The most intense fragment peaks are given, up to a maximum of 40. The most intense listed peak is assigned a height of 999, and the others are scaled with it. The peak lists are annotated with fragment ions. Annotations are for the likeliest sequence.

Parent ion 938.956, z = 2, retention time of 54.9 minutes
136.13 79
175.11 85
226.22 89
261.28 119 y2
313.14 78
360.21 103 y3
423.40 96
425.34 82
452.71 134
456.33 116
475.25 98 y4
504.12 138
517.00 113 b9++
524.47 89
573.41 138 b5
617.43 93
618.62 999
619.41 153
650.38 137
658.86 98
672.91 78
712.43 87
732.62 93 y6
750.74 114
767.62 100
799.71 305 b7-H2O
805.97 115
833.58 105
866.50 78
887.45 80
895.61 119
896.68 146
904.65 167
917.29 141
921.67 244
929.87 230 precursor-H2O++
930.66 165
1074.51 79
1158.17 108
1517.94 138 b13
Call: TERADLMNTIQEDVNK 0.90
Modifications: none; Elemental formula: C76H129N23O30S; Theoretical neutral mass: 1875.8996 Da; Matched intensity: 23%; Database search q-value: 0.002; Order not fixed by the main ion series: T1-D5, L6-T9, Q11-E12, N15-K16

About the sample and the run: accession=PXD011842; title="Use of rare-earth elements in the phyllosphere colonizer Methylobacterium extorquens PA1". Sampled organism(s): Methylorubrum extorquens PA1. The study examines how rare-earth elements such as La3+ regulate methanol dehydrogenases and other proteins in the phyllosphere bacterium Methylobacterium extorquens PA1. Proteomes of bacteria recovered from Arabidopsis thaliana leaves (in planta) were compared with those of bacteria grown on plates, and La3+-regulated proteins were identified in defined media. Recorded for this sample: strain: PA1; material: bacterial cells. Protein digestion was performed with trypsin. Mass spectrometer Orbitrap Fusion, fragmentation HCD. Fragment tolerance: 0.5 m/z.